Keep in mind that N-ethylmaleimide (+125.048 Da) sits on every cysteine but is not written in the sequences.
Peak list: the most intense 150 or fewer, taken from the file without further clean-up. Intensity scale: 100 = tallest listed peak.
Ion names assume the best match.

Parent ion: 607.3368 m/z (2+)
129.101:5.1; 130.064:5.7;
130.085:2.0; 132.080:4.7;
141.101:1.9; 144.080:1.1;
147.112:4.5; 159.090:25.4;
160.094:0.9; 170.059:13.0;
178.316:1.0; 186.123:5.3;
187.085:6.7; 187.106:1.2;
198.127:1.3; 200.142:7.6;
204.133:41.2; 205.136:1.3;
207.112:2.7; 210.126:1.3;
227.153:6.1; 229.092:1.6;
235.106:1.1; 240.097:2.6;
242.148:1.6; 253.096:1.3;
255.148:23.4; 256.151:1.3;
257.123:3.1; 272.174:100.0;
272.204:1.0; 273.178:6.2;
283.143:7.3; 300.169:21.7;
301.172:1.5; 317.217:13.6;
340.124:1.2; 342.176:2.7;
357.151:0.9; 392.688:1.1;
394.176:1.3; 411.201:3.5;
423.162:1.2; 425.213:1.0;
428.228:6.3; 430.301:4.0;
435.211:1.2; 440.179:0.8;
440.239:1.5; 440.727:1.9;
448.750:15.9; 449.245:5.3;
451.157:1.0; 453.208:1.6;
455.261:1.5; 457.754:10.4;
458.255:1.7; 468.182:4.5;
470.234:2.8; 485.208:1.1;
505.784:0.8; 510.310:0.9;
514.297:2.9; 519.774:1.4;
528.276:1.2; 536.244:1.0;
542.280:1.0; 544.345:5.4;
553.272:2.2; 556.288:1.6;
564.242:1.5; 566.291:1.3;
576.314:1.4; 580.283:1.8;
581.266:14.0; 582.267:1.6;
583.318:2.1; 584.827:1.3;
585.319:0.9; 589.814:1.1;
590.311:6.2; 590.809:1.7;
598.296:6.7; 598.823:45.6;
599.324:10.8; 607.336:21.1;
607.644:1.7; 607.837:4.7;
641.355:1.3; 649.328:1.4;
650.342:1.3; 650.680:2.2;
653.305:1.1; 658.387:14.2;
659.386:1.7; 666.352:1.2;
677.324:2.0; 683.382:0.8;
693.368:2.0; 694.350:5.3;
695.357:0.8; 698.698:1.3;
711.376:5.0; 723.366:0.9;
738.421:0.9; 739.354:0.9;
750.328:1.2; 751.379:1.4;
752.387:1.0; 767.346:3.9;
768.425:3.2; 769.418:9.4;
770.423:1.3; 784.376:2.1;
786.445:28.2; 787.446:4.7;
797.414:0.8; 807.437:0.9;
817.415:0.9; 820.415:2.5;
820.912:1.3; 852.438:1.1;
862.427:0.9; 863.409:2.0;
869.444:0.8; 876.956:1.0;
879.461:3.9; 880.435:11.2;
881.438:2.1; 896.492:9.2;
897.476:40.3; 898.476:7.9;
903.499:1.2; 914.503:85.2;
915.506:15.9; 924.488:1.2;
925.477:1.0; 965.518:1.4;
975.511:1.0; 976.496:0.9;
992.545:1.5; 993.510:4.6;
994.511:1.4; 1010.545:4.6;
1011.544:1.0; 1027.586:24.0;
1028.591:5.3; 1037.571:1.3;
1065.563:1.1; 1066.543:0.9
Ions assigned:
- 272.17: a2
- 914.50: y8
- 598.82: precursor-NH3++
- 204.13: y2
- 897.48: y8-NH3
- 786.45: y7
- 159.09: W immonium
- 1027.59: y9
- 300.17: b2
- 607.34: precursor++
- 915.51: y8 iso1
- 658.39: y6
- 317.22: y3
- 880.44: b7-NH3
- 599.32: precursor-NH3++ iso1
- 457.75: y8++
- 769.42: y7-NH3
- 898.48: y8-NH3 iso1
- 428.23: b3
- 273.18: a2 iso1
- 544.35: y5
- 1028.59: y9 iso1
- 449.25: y8-NH3++
- 186.12: y2-H2O
- 129.10: y1-H2O
- 607.84: precursor++ iso1
- 787.45: y7 iso1
- 1010.55: b8
- 993.51: b8-NH3
- 147.11: y1
- 430.30: y4
- 767.35: b6-NH3
- 411.20: b3-NH3
- 257.12: int QQ
- 514.30: y9++
- 470.23: int QNNL
- 342.18: int NNL
- 784.38: b6
- 881.44: b7-NH3 iso1
- 130.09: y1-NH3
- 458.26: y8++ iso1
- 659.39: y6 iso1
- 556.29: b4
- 229.09: int NN
- 242.15: int IQ
- 301.17: b2 iso1
- 455.26: int NNLI
- 994.51: b8-NH3 iso1
- 641.36: y6-NH3
- 205.14: y2 iso1
- 770.42: y7-NH3 iso1
- 187.11: y2-NH3
- 485.21: int QQNN
- 653.31: b5-NH3
- 1011.54: b8 iso1
- 357.15: int QNN
- 160.09: W immonium iso1
- 505.78: y9-NH3++
Best match: WIQQNNLIGK - 99%
PTMs: none
Intensity explained: 72%
Observed mass: 1212.659 Da
Residues whose order the peaks leave open: none

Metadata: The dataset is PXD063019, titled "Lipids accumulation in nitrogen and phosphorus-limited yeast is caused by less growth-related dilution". The study covers Yarrowia lipolytica and Rhodotorula toruloides. Sample details: strain: IFO0880; material: cells; method: label-free data-dependent acquisition, Orbitrap Fusion Lumos. Proteolytic enzyme: trypsin. The experiment used HCD for fragmentation.